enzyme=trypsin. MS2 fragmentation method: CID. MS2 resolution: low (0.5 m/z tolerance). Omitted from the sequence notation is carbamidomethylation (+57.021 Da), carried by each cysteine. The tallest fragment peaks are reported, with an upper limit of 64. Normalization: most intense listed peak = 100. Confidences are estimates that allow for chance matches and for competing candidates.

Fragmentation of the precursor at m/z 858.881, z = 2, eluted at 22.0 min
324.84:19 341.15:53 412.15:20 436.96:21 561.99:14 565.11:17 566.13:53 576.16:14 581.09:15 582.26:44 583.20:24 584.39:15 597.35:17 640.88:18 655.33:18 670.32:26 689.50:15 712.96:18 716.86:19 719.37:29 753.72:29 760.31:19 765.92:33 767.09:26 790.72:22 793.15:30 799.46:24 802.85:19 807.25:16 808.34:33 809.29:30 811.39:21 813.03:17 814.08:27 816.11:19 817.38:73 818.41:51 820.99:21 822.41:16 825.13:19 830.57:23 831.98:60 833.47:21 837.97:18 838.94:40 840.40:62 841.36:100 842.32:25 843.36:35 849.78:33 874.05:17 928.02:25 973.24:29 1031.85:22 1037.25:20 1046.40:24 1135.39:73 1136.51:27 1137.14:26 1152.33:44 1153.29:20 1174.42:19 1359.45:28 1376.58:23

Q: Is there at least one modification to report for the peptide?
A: No, none to report.

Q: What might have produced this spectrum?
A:
1. GQENNQGDGGYGQAPPK 0.99

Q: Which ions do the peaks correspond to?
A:
ion	m/z
y8	817.38
y3	341.15
b8	843.36
precursor-H2O++	849.78
b14-NH3	1359.45
y11	1046.40
b14	1376.58
y16++	830.57
y4 or b4-NH3	412.15
y12	1174.42
y7	760.31
y6	597.35

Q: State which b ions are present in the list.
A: b8 and b14.

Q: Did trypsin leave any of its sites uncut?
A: None were missed.

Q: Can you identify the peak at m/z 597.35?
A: Peak m/z 597.35 -> y6: the last 6 residues (GQAPPK), charge 1+.

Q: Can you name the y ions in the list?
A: y3, y6, y7, y8, y11, y12 and y16.